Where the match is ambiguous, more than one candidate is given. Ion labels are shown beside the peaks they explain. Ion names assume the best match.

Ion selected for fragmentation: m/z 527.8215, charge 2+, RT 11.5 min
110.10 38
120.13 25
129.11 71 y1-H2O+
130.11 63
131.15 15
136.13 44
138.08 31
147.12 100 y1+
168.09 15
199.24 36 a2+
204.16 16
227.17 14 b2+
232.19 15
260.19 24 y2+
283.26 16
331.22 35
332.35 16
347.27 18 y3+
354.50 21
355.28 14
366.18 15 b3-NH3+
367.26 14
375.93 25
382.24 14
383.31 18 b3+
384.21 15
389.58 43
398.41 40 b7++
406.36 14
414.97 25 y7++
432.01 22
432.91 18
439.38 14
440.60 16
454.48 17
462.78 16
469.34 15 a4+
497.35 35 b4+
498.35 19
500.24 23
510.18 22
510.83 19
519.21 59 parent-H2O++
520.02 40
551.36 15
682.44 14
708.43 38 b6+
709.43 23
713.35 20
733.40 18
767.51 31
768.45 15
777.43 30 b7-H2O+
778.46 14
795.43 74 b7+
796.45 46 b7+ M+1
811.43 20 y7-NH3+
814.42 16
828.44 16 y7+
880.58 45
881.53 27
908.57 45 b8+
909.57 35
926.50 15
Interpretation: LIRNPNSLK (prob. 99%)
Modified residues: none; Elemental formula: C46H83N15O13; Explained intensity: 42%; Cleavages seen: 6 of 8; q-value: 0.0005

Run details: Sample from Mus musculus. The sample: material: pancreatic cancer cells; genotype: wild type (parental); extract: cell surface biotinylation enrichment. The proteins had been digested by trypsin. Instrument = Orbitrap Fusion Lumos; fragmentation = HCD. Fragments were measured at unit resolution, so match them within 0.5 m/z.